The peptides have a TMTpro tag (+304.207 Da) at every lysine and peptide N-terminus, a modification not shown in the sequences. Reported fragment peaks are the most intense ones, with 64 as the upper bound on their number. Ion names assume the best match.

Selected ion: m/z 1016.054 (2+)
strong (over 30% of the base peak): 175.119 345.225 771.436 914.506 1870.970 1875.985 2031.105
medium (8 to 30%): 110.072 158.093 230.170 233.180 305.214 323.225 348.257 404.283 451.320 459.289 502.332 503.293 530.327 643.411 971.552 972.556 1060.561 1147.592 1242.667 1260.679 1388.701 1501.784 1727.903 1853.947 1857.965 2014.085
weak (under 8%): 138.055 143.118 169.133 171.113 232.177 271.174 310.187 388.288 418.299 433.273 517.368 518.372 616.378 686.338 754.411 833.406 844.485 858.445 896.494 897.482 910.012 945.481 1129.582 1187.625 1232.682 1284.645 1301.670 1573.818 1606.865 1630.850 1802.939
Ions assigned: y(1) +R = 175.12 | y(3) +GL = 345.23 | y(7) = 771.44 | y(9) +SI = 971.55 | y(11) +SE = 1187.63 | y(12) +N = 1301.67 | y(13) +S = 1388.70 | y(14) +L = 1501.78 | b(2) +PG = 459.29 | b(3) +A = 530.33 | b(4) +L = 643.41 | b(6) +SN = 844.49 | b(8) +SE = 1060.56 | b(9) +S = 1147.59 | b(10) +I = 1260.68 | y(1)-NH3 = 158.09 | y(2)-NH3 = 271.17 | y(7)-NH3 = 754.41 | y(12)-NH3 = 1284.65 | y(13)-NH3++ = 686.34 | b(9)-H2O = 1129.58 | b(10)-H2O = 1242.67 | a(3) = 502.33 | a(10) = 1232.68 | prec = 2031.11 | internal GL-CO = 143.12 | internal GL = 171.11 | whole tag = 305.21 | y(9) iso1 = 972.56
Candidates:
1. PGALSNSESIPTIDGLR: high, 99%
Calculated mass: 2030.0969 Da
Share of listed intensity explained: 51%
Backbone bonds with an ion: 10 of 16
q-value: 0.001
Order not shown by the fragments: P1-G2, S7-E8, P11-D14, G15-L16

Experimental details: The origin of the sample is Homo sapiens. Proteolytic enzyme: trypsin. Instrument of acquisition: Q Exactive HF-X. Fragment peaks have been charge-reduced to 1+ wherever their charge could be determined.